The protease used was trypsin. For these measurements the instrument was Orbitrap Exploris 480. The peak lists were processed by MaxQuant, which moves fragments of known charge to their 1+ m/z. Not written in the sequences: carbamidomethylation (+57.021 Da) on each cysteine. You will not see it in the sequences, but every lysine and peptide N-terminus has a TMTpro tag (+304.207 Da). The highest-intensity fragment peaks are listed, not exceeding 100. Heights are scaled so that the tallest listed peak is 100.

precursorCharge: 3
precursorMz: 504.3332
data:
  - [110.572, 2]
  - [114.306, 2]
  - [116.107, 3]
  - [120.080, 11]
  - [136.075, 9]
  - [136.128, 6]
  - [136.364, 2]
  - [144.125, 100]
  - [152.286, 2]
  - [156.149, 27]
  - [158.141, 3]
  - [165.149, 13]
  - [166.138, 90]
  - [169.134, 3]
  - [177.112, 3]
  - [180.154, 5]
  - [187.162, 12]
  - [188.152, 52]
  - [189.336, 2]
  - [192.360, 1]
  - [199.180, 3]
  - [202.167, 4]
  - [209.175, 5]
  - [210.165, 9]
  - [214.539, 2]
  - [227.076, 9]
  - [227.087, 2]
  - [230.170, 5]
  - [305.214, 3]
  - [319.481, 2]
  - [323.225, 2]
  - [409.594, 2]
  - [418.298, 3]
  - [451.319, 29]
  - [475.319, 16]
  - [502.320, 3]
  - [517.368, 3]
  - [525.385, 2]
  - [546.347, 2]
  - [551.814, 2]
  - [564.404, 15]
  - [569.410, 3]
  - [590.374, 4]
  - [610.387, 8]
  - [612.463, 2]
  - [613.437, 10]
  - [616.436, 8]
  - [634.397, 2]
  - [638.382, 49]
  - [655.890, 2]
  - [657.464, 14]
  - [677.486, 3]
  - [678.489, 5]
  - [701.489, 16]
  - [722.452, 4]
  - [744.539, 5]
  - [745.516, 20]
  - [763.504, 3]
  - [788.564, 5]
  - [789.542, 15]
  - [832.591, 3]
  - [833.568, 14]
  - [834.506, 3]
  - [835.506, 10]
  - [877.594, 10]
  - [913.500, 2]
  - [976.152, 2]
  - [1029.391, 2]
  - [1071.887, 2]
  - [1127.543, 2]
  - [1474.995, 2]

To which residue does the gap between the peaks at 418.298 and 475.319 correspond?
Peak-to-peak difference 57.021; matches glycine (G), residue mass 57.021.

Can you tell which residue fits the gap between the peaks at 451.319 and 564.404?
A difference of 113.085 is observed; it matches leucine or isoleucine (L/I), residue mass 113.084.

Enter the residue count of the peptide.
Peptide length = 8 residues.

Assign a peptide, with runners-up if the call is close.
IGYPVLIK
P(correct): 0.98

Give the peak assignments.
b3 = 638.38; y1 = 451.32; b2 = 475.32; y2 = 564.40; imm(Y) = 136.08; a3 = 610.39; whole tag = 305.21; b5 = 834.51; b1 = 418.30; y3 = 677.49

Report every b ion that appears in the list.
b1, b2, b3 and b5.

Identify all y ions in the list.
y1, y2 and y3.